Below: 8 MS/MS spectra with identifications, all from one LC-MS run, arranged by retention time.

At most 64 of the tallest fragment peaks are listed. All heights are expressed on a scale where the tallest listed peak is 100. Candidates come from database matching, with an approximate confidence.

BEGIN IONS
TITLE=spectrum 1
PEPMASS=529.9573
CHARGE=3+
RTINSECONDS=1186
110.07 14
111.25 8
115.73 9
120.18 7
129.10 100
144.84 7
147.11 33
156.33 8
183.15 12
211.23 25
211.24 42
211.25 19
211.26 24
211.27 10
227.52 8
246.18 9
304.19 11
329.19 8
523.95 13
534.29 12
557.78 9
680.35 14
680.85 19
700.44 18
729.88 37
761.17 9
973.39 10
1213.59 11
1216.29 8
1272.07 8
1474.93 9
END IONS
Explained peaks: y1 +K (147.11), y2 +V (246.18), y6 (700.44), y9 2+ +THE (534.29), y11 2+ +YE (680.35), y12 2+ +V (729.88), b9 2+ (557.78), y1-H2O (129.10), precursor-NH3 3+ (523.95), H immonium (110.07), y11 2+ isotope (680.85)
Best hit: KVYETHEVQVQVK as its M+1 isotope
Posterior probability: 99%

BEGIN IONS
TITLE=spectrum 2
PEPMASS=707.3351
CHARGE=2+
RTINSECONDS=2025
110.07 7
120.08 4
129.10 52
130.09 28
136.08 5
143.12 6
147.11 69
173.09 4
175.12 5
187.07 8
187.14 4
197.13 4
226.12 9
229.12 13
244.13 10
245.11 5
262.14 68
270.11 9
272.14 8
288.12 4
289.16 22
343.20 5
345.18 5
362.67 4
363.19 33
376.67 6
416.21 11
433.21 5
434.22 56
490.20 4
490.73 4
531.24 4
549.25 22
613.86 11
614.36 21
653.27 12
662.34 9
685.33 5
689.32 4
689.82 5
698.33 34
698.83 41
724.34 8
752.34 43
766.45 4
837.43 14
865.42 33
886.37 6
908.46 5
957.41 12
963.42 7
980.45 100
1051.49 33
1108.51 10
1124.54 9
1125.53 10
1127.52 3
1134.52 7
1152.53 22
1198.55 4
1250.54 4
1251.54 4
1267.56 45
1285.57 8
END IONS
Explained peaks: y1 +K (147.11), y2 +D (262.14), y3 +T (363.19), y4 +A (434.22), y5 +D (549.25), y6 +I (662.34), b2 +RD (272.14), b3 +W(diox) (490.20), b4 +Y (653.27), b5 +V (752.34), b5 2+ (376.67), b6 +I (865.42), b6 2+ (433.21), b7 +D (980.45), b7 2+ (490.73), b8 +A (1051.49), b9 +T (1152.53), b10 +D (1267.56), y1-H2O (129.10), y1-NH3 (130.09), y2-H2O (244.13), y2-NH3 (245.11), y3-H2O (345.18), y4-H2O (416.21), y5-H2O (531.24), b7-NH3 (963.42), b9-H2O (1134.52), b10-NH3 (1250.54), a5 (724.34), a6 (837.43), a9 (1124.54), precursor-H2O 2+ (698.33), precursor-NH3 2+ (698.83), int. AT (173.09), int. DA (187.07), int. ID (229.12), int. DAT-H2O (270.11), int. DAT (288.12), Y immonium (136.08), b10-NH3 isotope (1251.54)
Best hit: RDW(diox)YVIDATDK
Posterior probability: 90%

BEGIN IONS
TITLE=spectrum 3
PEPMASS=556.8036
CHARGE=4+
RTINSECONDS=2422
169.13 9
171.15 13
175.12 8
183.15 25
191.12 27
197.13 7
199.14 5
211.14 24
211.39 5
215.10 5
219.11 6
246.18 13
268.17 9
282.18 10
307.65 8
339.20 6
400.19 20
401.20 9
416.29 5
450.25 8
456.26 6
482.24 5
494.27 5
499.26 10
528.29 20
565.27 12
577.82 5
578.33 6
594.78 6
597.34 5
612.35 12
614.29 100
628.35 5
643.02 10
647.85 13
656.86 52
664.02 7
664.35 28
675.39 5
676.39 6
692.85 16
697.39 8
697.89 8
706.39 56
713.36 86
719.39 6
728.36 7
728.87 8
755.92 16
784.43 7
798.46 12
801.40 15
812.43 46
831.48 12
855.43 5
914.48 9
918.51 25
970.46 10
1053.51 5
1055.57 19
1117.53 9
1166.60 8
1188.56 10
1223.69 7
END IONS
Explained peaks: y2 +VK (246.18), y4 +GI (416.29), y6 +QM (675.39), y8 +GV (831.48), y9 +S (918.51), y10 +H (1055.57), y10 2+ (528.29), y11 2+ +V (577.82), y12 2+ +T (628.35), y13 2+ +G (656.86), y14 2+ +V (706.39), y15 2+ +V (755.92), b3 +RDQ (400.19), b4 +V (499.26), b5 +D (614.29), b5 2+ (307.65), b6 +V (713.36), b7 +V (812.43), y13-H2O 2+ (647.85), y14-H2O 2+ (697.39), b4-NH3 (482.24), a7 (784.43), int. VV-CO (171.15), int. VV (199.14), int. VD (215.10), y11 2+ isotope (578.33), y6 isotope (676.39), y14-H2O 2+ isotope (697.89)
Best hit: RDQVDVVVGTVHSGVQMGIVK as its M+1 isotope
Posterior probability: 99%

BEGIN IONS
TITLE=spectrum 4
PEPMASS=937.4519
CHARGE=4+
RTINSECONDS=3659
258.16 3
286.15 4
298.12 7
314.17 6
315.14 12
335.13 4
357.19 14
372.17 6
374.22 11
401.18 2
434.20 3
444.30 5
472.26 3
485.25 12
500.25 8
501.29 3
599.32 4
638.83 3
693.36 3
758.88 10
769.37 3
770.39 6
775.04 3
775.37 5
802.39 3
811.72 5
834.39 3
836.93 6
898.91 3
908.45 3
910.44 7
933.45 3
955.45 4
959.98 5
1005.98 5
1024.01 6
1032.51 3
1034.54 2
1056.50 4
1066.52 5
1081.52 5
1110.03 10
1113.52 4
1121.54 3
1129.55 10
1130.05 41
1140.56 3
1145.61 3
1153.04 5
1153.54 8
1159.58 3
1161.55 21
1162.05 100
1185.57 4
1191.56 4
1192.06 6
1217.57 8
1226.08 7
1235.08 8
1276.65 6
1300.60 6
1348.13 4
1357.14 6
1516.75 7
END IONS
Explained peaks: y13 (1516.75), y13 2+ (758.88), y15 2+ +GV (836.93), y16 2+ +M(ox) (910.44), y17 2+ +V (959.98), y19 2+ +GA (1024.01), y20 2+ +D (1081.52), y21 2+ +G (1110.03), y22 2+ +Y (1191.56), y23 2+ +S (1235.08), y24 2+ +M (1300.60), y25 2+ +L (1357.14), b3 +VDV (314.17), b4 +W (500.25), b5 +V (599.32), b7 +GN (770.39), b8 +Y (933.45), b9 +V (1032.51), b10 +L (1145.61), y23-H2O 2+ (1226.08), y25-H2O 2+ (1348.13), a4 (472.26), int. GNY (335.13), int. DVW (401.18), int. VGNY (434.20), y22 2+ isotope (1192.06)
Best hit: VDVWVGNYVLMSYGDGAVM(ox)GVPAHDERDFAFALK as its M+2 isotope
Posterior probability: 90%

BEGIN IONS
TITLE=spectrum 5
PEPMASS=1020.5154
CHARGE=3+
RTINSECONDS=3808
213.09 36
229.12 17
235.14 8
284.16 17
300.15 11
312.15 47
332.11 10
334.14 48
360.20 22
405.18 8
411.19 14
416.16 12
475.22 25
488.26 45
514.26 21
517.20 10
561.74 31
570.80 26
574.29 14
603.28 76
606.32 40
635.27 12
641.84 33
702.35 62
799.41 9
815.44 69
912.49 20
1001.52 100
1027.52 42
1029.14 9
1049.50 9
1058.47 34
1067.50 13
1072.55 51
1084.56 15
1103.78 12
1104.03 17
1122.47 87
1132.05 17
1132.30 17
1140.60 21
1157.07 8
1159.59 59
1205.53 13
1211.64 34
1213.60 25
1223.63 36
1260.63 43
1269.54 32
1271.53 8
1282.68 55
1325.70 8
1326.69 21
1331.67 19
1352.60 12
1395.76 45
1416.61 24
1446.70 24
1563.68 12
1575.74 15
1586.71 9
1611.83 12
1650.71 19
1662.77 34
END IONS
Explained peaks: y4 (360.20), y5 +Q (488.26), y6 +D (603.28), y7 +V (702.35), y8 +L (815.44), y9 +W (1001.52), y10 +A (1072.55), y11 +S (1159.59), y12 +T (1260.63), y13 +A (1331.67), y14 +D (1446.70), y15 +E (1575.74), y16 +S (1662.77), b8 (799.41), b9 +L (912.49), b10 +D (1027.52), b10 2+ (514.26), b11 +L (1140.60), b11 2+ (570.80), b12 +A (1211.64), b12 2+ (606.32), b13 +A (1282.68), b13 2+ (641.84), b14 +I (1395.76), b16 +SE (1611.83), y23-NH3 2+ (1157.07), int. LD (229.12), int. LDA (300.15), int. SED (332.11)
Best hit: SAQGRLDALDLAAISEDATSAWLVDQGGAR as its M+2 isotope
Posterior probability: 99%

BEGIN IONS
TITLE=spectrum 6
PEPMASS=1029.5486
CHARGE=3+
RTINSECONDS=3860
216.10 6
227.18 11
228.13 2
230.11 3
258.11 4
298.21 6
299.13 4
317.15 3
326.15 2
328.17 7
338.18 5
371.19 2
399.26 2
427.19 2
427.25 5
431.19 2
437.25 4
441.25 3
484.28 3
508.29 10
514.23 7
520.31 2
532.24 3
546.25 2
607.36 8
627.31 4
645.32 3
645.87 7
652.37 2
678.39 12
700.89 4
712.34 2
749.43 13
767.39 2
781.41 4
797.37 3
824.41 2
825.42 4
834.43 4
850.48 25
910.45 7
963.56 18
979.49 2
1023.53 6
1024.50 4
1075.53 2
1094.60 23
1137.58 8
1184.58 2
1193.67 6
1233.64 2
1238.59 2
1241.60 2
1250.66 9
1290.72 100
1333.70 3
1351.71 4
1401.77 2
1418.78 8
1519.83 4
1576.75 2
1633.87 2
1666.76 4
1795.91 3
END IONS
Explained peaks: y2 +YR (338.18), y3 +V (437.25), y4 +A (508.29), y5 +V (607.36), y6 +A (678.39), y7 +A (749.43), y8 +T (850.48), y9 +L (963.56), y10 +M (1094.60), y11 +V (1193.67), y12 +P (1290.72), y12 2+ (645.87), y13 +Q (1418.78), y14 +T (1519.83), y15 +N (1633.87), b2 +LI (227.18), b3 +A (298.21), b4 +E (427.25), b5 +G (484.28), b7 +PA (652.37), b8 +E (781.41), b9 +E (910.45), b10 +L (1023.53), b11 +N (1137.58), b12 +L (1250.66), b13 +T (1351.71), b17 (1795.91), y13-NH3 (1401.77), y13-H2O 2+ (700.89), b12-NH3 (1233.64), b13-H2O (1333.70), a4 (399.26), int. TN (216.10), int. LN (228.13), int. TQ (230.11), int. AEG (258.11), int. TTN-H2O (299.13), int. TTN (317.15), int. PVM (328.17), int. IAEG (371.19), int. PVML (441.25)
Best hit: LIAEGPAEELNLTTNTQPVMLTAAVAVYR as its M+1 isotope
Posterior probability: 99%

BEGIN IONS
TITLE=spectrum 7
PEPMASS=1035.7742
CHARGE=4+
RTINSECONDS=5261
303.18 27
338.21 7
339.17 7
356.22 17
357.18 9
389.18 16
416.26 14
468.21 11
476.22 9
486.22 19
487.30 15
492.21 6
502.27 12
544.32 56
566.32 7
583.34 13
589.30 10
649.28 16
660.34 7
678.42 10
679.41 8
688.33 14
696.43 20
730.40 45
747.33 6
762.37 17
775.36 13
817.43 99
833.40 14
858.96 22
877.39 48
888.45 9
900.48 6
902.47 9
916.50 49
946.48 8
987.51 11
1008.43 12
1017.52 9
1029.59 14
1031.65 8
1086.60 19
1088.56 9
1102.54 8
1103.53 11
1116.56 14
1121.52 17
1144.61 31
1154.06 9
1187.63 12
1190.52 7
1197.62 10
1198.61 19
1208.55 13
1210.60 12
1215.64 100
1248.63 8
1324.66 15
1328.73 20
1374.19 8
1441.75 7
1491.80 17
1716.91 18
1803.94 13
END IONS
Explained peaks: y3 +GAR (303.18), y4 +I (416.26), y5 +A (487.30), y6 +G (544.32), y7 +W (730.40), y8 +S (817.43), y9 +V (916.50), y11 +DL (1144.61), y13 +IA (1328.73), y14 +Y (1491.80), y16 +PQ (1716.91), y16 2+ (858.96), y17 +S (1803.94), y17 2+ (902.47), b3 +ELL (356.22), b5 +LN (583.34), b6 +I (696.43), b10 (1116.56), b11 +V (1215.64), b3-H2O (338.21), b5-NH3 (566.32), b6-H2O (678.42), b6-NH3 (679.41), b11-H2O (1197.62), b11-NH3 (1198.61), a10 (1088.56), a11 (1187.63), int. PTGT (357.18), int. PQY (389.18), int. SPQY (476.22), int. PTGTE (486.22), int. PQYI (502.27), int. PTGTEY (649.28), int. PQYIAD (688.33)
Best hit: ELLLNISEM(ox)GVPTGTEYLDMISPQYIADLVSWGAIGAR as its M+1 isotope
Posterior probability: 85%

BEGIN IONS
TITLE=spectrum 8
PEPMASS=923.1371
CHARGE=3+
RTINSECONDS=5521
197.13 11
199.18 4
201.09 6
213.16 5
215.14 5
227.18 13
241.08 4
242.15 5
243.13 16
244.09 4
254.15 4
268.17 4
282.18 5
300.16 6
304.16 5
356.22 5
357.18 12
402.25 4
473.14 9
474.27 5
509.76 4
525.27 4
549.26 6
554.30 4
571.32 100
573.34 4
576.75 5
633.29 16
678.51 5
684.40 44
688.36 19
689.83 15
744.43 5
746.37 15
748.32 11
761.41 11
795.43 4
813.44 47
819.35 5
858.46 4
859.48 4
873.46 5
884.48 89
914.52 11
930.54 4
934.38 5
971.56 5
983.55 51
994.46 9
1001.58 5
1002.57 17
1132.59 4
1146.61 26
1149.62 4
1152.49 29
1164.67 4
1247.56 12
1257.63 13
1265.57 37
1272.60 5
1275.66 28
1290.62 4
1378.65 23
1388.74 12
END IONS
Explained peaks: y2 +ER (304.16), y4 +GI (474.27), y5 +P (571.32), y6 +I (684.40), y7 +E (813.44), y8 +A (884.48), y9 +V (983.55), y10 +Y (1146.61), y11 +E (1275.66), y12 +I (1388.74), b7 (748.32), b8 +A (819.35), b9 +D (934.38), b11 +FA (1152.49), b12 +L (1265.57), b13 +L (1378.65), y5-NH3 (554.30), y7-H2O (795.43), b12-H2O (1247.56), int. LL-CO (199.18), int. AE (201.09), int. EI-CO (215.14), int. LL (227.18), int. EI (243.13), int. IPG (268.17), int. IAD (300.16), int. LIE (356.22)
Best hit: MGDTTEIADFALLIEYVAEIPGIER as its M+1 isotope
Posterior probability: 99%

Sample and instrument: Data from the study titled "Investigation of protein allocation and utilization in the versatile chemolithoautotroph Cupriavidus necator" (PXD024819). The biological material was derived from Cupriavidus necator H16. The sample: strain: H16 (DSM 428); genome: GCA_000009285.2; material: whole cells; setting: chemostat steady state; medium: minimal medium, ammonium limitation (fructose carbon source); dilution rate: 0.20 per hour. The digesting enzyme was trypsin. Precursors were fragmented using HCD; instrument: Q Exactive HF.